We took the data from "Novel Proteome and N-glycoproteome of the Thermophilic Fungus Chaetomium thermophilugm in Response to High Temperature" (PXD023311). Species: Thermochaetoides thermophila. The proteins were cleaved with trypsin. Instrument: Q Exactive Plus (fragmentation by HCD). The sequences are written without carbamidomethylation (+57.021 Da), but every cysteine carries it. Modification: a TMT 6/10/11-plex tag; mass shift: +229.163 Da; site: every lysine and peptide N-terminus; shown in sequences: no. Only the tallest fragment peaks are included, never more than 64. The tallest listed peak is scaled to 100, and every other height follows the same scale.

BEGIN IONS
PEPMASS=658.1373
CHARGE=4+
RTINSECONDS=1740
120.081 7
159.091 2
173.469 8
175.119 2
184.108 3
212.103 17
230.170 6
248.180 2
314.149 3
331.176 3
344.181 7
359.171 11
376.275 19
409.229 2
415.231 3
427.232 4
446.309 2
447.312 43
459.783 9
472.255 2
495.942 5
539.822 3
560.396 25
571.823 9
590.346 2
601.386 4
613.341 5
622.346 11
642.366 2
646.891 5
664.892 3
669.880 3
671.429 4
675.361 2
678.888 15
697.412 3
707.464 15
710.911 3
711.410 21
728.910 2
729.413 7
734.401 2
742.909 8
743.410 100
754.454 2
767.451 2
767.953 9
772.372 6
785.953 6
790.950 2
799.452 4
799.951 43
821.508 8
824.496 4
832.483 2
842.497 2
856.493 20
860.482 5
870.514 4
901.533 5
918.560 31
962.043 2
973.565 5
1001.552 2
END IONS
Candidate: KM(ox)HGVDTLEILPNFLAK
Match probability: 0.99
PTMs: oxidation on M2 | Chemical formula: C112[13C]12H204N25[15N]3O31S | Precursor mass error: -3.1 ppm | Bond coverage: 11 of 16 | Residues whose order the peaks leave open: K1-D6
Assignments:
b9++: 743.410
b10++: 799.951
y2: 447.312
y6: 918.560
y3: 560.396
b11++: 856.493
y1: 376.275
internal PN: 212.103
b8++: 678.888
y4: 707.464
internal PNF: 359.171
b7++: 622.346
y6++: 459.783
b6++: 571.823
y5: 821.508
internal TLE: 344.181
imm. F: 120.081
tag ion: 230.170
y6-NH3: 901.533
b7-H2O++: 613.341
b9+++: 495.942
b7+++: 415.231
internal PN-CO: 184.108
b8-H2O++: 669.880
internal LPNF: 472.255
b13++: 962.043
b9-H2O++: 734.401
b10-H2O++: 790.950
y13-H2O++: 842.497